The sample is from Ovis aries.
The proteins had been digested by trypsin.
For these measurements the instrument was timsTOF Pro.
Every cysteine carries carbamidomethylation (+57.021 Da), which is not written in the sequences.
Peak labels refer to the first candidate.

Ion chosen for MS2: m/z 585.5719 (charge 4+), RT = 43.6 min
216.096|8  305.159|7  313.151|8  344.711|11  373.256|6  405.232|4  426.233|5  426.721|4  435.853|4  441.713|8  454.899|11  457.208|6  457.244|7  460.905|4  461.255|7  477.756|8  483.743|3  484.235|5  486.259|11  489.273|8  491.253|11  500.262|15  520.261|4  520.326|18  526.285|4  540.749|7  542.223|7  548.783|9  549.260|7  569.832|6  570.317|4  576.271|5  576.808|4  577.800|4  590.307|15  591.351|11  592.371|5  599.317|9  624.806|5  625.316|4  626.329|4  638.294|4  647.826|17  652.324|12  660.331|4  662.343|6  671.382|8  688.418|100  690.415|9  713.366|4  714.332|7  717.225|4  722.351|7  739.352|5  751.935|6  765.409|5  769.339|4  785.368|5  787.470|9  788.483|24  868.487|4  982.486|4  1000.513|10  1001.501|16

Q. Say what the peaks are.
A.
- 520.326: y4
- 688.418: y6 +PA
- 344.711: y6^2
- 652.324: b5
- 765.409: b6 +L
- 426.721: b7^2 +S
- 500.262: b8^2 +F
- 548.783: b9^2 +P
- 599.317: b10^2 +T
- 305.159: y2-NH3
- 671.382: y6-NH3
- 491.253: b8-H2O^2
- 590.307: b10-H2O^2
- 647.826: b11-NH3^2
- 313.151: int. PTN
- 426.233: int. PTNI
- 457.244: int. TNIQ

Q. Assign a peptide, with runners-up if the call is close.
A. ITHYHLSFPTNIQVPAVVFR [99%]